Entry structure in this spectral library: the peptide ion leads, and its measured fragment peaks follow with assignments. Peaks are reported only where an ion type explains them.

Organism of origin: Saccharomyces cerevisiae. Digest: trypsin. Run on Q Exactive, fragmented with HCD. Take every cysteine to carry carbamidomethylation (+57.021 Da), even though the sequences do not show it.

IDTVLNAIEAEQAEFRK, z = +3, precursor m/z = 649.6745
147.112	28	y1
201.123	68	a2
229.117	68	b2
299.171	59	int LNA
312.154	25	b3-H2O
330.165	13	b3
450.281	15	y3
579.326	14	y4
703.359	25	y12^2
759.895	24	y13^2
778.415	31	y6
907.461	30	y7
917.461	13	y16^2
978.494	74	y8
1089.526	12	y9-H2O
1090.530	14	y9-H2O iso1
1107.540	100	y9
1220.623	38	y10
1405.702	24	y12
How sure: near certain

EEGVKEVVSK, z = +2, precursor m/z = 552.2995
84.045	12	imm(E-H2O)
84.081	63	imm(K-NH3)
101.108	6	imm(K)
102.055	11	a1
129.102	100	y1-H2O
130.086	32	y1-NH3
147.112	55	y1
216.134	20	y2-H2O
231.097	26	a2
234.144	71	y2
241.081	21	b2-H2O
259.091	9	b2
298.103	8	b3-H2O
316.113	7	b3
333.212	13	y3
345.212	6	y6^2
357.214	7	int VKE
423.257	23	y8^2
432.280	10	y4
456.281	15	int VKEV
478.773	10	y9-H2O^2
487.779	9	y9^2
543.295	75	precursor-H2O^2
561.323	16	y5
654.308	12	b6-H2O
689.417	26	y6
753.375	13	b7-H2O
771.388	9	b7
845.505	18	y8
852.446	5	b8-H2O
How sure: near certain

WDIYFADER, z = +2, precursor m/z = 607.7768
86.097	100	imm(L/I)
88.040	4	imm(D)
120.080	22	imm(F)
136.076	49	imm(Y)
159.090	31	imm(W)
175.118	20	y1
302.111	37	b2
304.161	49	y2
415.198	5	b3
490.227	4	y4
637.288	21	y5
800.348	30	y6
913.434	19	y7
1028.464	12	y8
How sure: near certain

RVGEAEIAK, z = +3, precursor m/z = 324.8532
72.081	23	imm(V)
74.061	17	y1^2
84.045	50	imm(E-H2O)
84.081	38	imm(K-NH3)
86.096	100	imm(L/I)
102.055	65	imm(E)
112.087	15	imm(R-NH3)
120.081	9	b2-NH3^2
129.102	48	y1-H2O
130.085	30	y1-NH3
147.112	62	y1
200.139	14	y2-H2O
201.122	12	y2-NH3
218.150	57	y2
228.181	9	a2
256.175	20	b2
285.203	6	a3
313.197	43	b3
331.233	24	y3
414.244	23	a4
442.239	59	b4
460.271	13	y4
485.282	9	a5
495.267	7	b5-H2O
513.277	20	b5
531.314	7	y5
642.323	7	b6
How sure: near certain

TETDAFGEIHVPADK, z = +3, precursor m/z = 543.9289
120.080	22	imm(F)
129.103	25	y1-H2O
130.086	17	y1-NH3
147.112	23	y1
159.077	9	int DA-CO
187.070	8	int DA
189.086	9	int TD-CO
203.101	91	a2
213.086	5	b2-H2O
215.138	5	int EI-CO
217.081	37	int TD
231.095	44	b2
237.133	7	int HV
243.132	5	int EI
251.151	6	int IH
262.138	17	y2
270.109	5	int TDA-H2O
284.124	11	int PAD
288.118	27	int TDA
333.175	9	y3
333.683	8	y6^2
334.140	8	int DAF
350.219	7	int IHV
390.222	5	y7^2
412.221	8	y4-H2O
430.231	100	y4
437.215	11	int GEIH
483.260	12	y9^2
529.296	21	y5
556.788	17	y10^2
592.311	10	y11^2
666.355	18	y6
779.439	10	y7
965.497	20	y9
1112.575	7	y10
How sure: near certain

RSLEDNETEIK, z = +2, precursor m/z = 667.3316
102.055	23	imm(E)
129.102	65	y1-H2O
130.086	44	y1-NH3
147.112	91	y1
213.086	7	int ET-H2O
231.096	6	int ET
242.185	9	y2-H2O
244.091	9	int NE
260.196	59	y2
357.222	3	b3
371.226	7	y3-H2O
389.237	6	y3
422.691	6	b7^2
464.208	13	b8-H2O^2
473.214	8	b8^2
486.262	9	b4
490.289	11	y4
528.732	7	b9-H2O^2
529.224	4	b9-NH3^2
601.293	33	b5
658.325	13	precursor-H2O^2
658.822	20	precursor-NH3^2
698.307	3	b6-NH3
715.332	17	b6
733.369	8	y6
816.377	7	a7
844.379	27	b7
927.410	13	b8-H2O
928.401	7	b8-NH3
945.427	18	b8
1046.477	17	a9
1074.466	100	b9
1159.547	8	y10-H2O
1187.542	21	b10
How sure: near certain